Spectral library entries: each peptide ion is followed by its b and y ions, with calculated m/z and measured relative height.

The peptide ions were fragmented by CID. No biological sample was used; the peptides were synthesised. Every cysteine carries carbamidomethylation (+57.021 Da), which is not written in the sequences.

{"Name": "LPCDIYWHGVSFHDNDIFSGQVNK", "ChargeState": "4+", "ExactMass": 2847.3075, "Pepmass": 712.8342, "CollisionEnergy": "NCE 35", "ions": [[211.144,2,"b2+"],[244.645,1,"y4++"],[261.156,2,"y2+"],[360.224,2,"y3+"],[371.175,2,"b3+"],[390.206,6,"y7++"],[446.748,1,"y8++"],[458.553,1,"y12+++"],[486.202,18,"b4+"],[488.283,2,"y4+"],[504.261,1,"y9++"],[536.586,1,"y14+++"],[538.250,3,"b13+++"],[543.247,6,"b8++"],[545.304,9,"y5+"],[571.758,2,"b9++"],[576.593,7,"b14+++"],[599.286,3,"b5+"],[614.607,10,"b15+++"],[621.292,3,"b10++"],[632.336,24,"y6+"],[634.303,7,"y17+++"],[652.949,100,"b16+++"],[687.326,3,"y12++"],[690.644,30,"b17+++"],[696.329,5,"y18+++"],[738.342,3,"b12++"],[739.667,4,"b18+++"],[750.684,6,"y19+++"],[760.860,2,"y13++"],[762.349,6,"b6+"],[768.677,6,"b19+++"],[779.405,51,"y7+"],[787.685,1,"b20+++"],[788.378,9,"y20+++"],[804.376,7,"y14++"],[806.872,4,"b13++"],[826.721,7,"y21+++"],[830.371,5,"b21+++"],[853.910,5,"y15++"],[863.394,4,"b22+++"],[864.385,3,"b14++"],[880.064,54,"y22+++"],[882.421,30,"y16++"],[892.489,11,"y8+"],[901.408,3,"b23+++"],[912.415,31,"y23+++"],[921.407,2,"b15++"],[948.428,4,"b7+"],[950.950,5,"y17++"],[978.920,23,"b16++"],[1007.516,7,"y9+"],[1035.462,18,"b17++"],[1043.990,2,"y18++"],[1085.487,1,"b8+"],[1108.997,3,"b18++"],[1121.559,5,"y10+"],[1125.522,3,"y19++"],[1142.509,1,"b9+"],[1152.513,1,"b19++"],[1181.023,1,"b20++"],[1182.064,2,"y20++"],[1236.585,3,"y11+"],[1239.577,1,"y21++"],[1241.577,1,"b10+"],[1319.593,1,"y22++"],[1373.644,1,"y12+"],[1475.678,1,"b12+"],[1727.763,1,"b14+"]]}

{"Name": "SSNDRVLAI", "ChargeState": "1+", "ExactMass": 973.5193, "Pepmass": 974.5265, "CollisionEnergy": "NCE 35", "ions": [[289.114,1,"b3+"],[316.223,1,"y3+"],[404.141,3,"b4+"],[415.292,1,"y4+"],[560.242,28,"b5+"],[571.393,100,"y5+"],[659.311,8,"b6+"],[686.420,6,"y6+"],[772.395,13,"b7+"],[800.462,3,"y7+"],[843.432,43,"b8+"],[887.495,2,"y8+"]]}

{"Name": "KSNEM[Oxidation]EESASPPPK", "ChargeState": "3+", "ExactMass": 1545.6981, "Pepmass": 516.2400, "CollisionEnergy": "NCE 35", "ions": [[147.113,1,"y1+"],[171.113,1,"y3++"],[216.134,3,"b2+"],[219.639,10,"y4++"],[230.114,1,"b4++"],[244.166,8,"y2+"],[263.155,12,"y5++"],[298.674,2,"y6++"],[303.631,6,"b5++"],[330.177,2,"b3+"],[341.218,19,"y3+"],[342.190,19,"y7++"],[368.153,10,"b6++"],[406.711,7,"y8++"],[432.674,100,"b7++"],[438.271,100,"y4+"],[459.220,9,"b4+"],[471.232,4,"y9++"],[476.190,58,"b8++"],[511.708,1,"b9++"],[525.303,81,"y5+"],[544.750,2,"y10++"],[555.224,55,"b10++"],[596.340,36,"y6+"],[603.751,6,"b11++"],[606.255,13,"b5+"],[609.271,1,"y11++"],[652.277,11,"b12++"],[666.293,9,"y12++"],[683.372,71,"y7+"],[700.804,18,"b13++"],[709.809,3,"y13++"],[735.298,18,"b6+"],[812.415,4,"y8+"],[864.340,17,"b7+"],[941.457,1,"y9+"],[951.372,6,"b8+"],[1022.410,5,"b9+"],[1109.442,2,"b10+"]]}

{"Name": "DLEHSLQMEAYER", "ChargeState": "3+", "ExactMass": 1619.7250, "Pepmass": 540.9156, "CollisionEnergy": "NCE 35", "ions": [[175.119,13,"y1+"],[229.118,5,"b2+"],[234.116,3,"y3++"],[248.114,1,"b4++"],[269.635,7,"y4++"],[291.630,1,"b5++"],[304.162,19,"y2+"],[334.156,15,"y5++"],[348.172,5,"b6++"],[358.161,3,"b3+"],[399.676,48,"y6++"],[412.201,64,"b7++"],[463.705,27,"y7++"],[467.225,100,"y3+"],[477.721,65,"b8++"],[495.220,6,"b4+"],[520.247,10,"y8++"],[538.262,1,"y4+"],[563.763,7,"y9++"],[577.761,83,"b10++"],[582.252,2,"b5+"],[632.293,3,"y10++"],[659.293,14,"b11++"],[667.305,67,"y5+"],[695.336,24,"b6+"],[696.814,24,"y11++"],[723.814,9,"b12++"],[753.356,1,"y12++"],[798.345,58,"y6+"],[823.394,60,"b7+"],[926.404,3,"y7+"],[954.435,18,"b8+"],[1083.478,3,"b9+"],[1154.515,2,"b10+"]]}

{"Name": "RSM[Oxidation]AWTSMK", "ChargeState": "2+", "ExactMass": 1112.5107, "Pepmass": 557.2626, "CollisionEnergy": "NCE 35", "ions": [[244.140,5,"b2+"],[278.153,18,"y2+"],[324.650,14,"b5++"],[362.178,3,"y6++"],[365.185,26,"y3+"],[375.174,5,"b6++"],[391.176,6,"b3+"],[418.690,2,"b7++"],[435.696,2,"y7++"],[462.213,10,"b4+"],[466.233,25,"y4+"],[479.212,5,"y8++"],[484.210,10,"b8++"],[648.292,29,"b5+"],[652.312,10,"y5+"],[723.349,20,"y6+"],[749.340,30,"b6+"],[836.372,64,"b7+"],[870.385,3,"y7+"],[957.417,14,"y8+"],[967.412,100,"b8+"]]}

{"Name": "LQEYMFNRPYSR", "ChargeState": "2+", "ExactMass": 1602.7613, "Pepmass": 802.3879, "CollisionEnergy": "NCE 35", "ions": [[242.150,5,"b2+"],[262.151,2,"y2+"],[371.193,8,"b3+"],[396.709,1,"y6++"],[425.214,2,"y3+"],[470.243,2,"y7++"],[522.267,60,"y4+"],[534.256,4,"b4+"],[535.764,6,"y8++"],[541.758,1,"b8++"],[590.284,2,"b9++"],[617.295,100,"y9++"],[665.296,4,"b5+"],[678.368,5,"y5+"],[681.817,13,"y10++"],[715.332,3,"b11++"],[745.846,8,"y11++"],[812.365,2,"b6+"],[926.408,2,"b7+"],[939.480,4,"y7+"],[1070.520,3,"y8+"],[1082.509,43,"b8+"],[1179.562,1,"b9+"],[1233.583,2,"y9+"],[1342.625,5,"b10+"],[1362.626,2,"y10+"],[1429.657,17,"b11+"]]}

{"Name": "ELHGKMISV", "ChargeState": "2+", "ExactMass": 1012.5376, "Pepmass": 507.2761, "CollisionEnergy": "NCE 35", "ions": [[205.118,16,"y2+"],[219.111,1,"b4++"],[243.134,1,"b2+"],[283.158,1,"b5++"],[289.173,1,"y5++"],[318.202,3,"y3+"],[380.193,12,"b3+"],[386.213,100,"y7++"],[405.221,6,"b7++"],[437.214,1,"b4+"],[442.755,15,"y8++"],[448.737,29,"b8++"],[449.243,8,"y4+"],[565.309,2,"b5+"],[577.338,2,"y5+"],[634.359,29,"y6+"],[696.350,2,"b6+"],[771.418,7,"y7+"],[809.434,16,"b7+"],[884.502,1,"y8+"],[896.466,2,"b8+"]]}

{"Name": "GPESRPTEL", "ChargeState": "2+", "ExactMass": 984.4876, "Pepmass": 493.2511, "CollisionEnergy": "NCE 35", "ions": [[155.081,7,"b2+"],[261.145,2,"y2+"],[264.132,1,"b5++"],[284.124,9,"b3+"],[308.177,1,"y5++"],[312.659,1,"b6++"],[362.192,2,"y3+"],[363.182,2,"b7++"],[371.156,4,"b4+"],[416.214,2,"y7++"],[427.704,100,"b8++"],[459.245,48,"y4+"],[464.740,17,"y8++"],[527.257,54,"b5+"],[615.346,10,"y5+"],[624.310,2,"b6+"],[702.378,36,"y6+"],[725.358,12,"b7+"],[831.421,17,"y7+"],[854.400,16,"b8+"]]}

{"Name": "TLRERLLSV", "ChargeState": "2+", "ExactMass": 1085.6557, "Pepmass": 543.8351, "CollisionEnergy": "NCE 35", "ions": [[205.118,50,"y2+"],[215.139,14,"b2+"],[294.197,1,"y5++"],[318.202,6,"y3+"],[328.696,67,"b5++"],[371.240,37,"b3+"],[385.238,20,"b6++"],[431.286,8,"y4+"],[436.769,31,"y7++"],[441.780,52,"b7++"],[485.296,100,"b8++"],[493.311,22,"y8++"],[500.283,69,"b4+"],[587.388,79,"y5+"],[656.384,11,"b5+"],[716.430,60,"y6+"],[769.468,1,"b6+"],[872.531,2,"y7+"],[882.552,3,"b7+"],[969.584,2,"b8+"]]}

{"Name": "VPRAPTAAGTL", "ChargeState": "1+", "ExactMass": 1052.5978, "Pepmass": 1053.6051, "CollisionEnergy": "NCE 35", "ions": [[353.230,6,"b3+"],[361.208,1,"y4+"],[424.267,6,"b4+"],[432.245,1,"y5+"],[521.319,1,"b5+"],[533.293,1,"y6+"],[622.367,2,"b6+"],[630.346,12,"y7+"],[693.404,4,"b7+"],[701.383,8,"y8+"],[764.441,5,"b8+"],[821.463,7,"b9+"],[857.484,100,"y9+"],[922.510,19,"b10+"],[954.537,6,"y10+"]]}